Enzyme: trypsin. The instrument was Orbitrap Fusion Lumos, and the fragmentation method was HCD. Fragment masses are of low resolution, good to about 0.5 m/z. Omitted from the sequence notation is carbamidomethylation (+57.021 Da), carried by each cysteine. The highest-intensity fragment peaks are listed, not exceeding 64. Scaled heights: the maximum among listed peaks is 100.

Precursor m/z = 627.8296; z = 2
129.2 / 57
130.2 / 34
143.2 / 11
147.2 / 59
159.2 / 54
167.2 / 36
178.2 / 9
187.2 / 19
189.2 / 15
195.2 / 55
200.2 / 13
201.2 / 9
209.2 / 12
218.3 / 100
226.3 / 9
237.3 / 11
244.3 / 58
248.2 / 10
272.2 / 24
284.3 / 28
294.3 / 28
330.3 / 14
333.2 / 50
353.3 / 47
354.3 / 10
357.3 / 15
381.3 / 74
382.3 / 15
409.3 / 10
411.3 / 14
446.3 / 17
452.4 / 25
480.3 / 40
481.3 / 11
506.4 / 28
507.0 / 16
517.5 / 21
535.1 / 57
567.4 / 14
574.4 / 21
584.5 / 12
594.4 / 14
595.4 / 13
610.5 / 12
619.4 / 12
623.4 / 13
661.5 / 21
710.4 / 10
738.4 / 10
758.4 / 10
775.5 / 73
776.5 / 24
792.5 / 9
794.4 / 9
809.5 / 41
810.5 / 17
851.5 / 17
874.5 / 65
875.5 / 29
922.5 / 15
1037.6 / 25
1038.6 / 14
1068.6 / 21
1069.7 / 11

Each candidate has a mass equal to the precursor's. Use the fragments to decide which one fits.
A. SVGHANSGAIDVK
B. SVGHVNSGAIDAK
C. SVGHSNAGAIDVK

The answer is B.

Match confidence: 99%
Peak identities: 129.2: y1-H2O, 147.2: y1, 159.2: a2, 187.2: b2, 200.2: y2-H2O, 218.3: y2, 226.3: b3-H2O, 244.3: b3, 333.2: y3, 353.3: a4, 381.3: b4, 382.3: b4 isotope, 446.3: y4, 452.4: a5, 480.3: b5, 481.3: b5 isotope, 506.4: y10++, 517.5: y5, 535.1: y11++, 574.4: y6, 584.5: y12++, 594.4: b6, 661.5: y7, 710.4: a8, 738.4: b8, 758.4: y8-NH3, 775.5: y8, 776.5: y8 isotope, 792.5: b9-NH3, 809.5: b9, 810.5: b9 isotope, 874.5: y9, 875.5: y9 isotope, 922.5: b10, 1037.6: b11, 1038.6: b11 isotope, 1068.6: y11, 1069.7: y11 isotope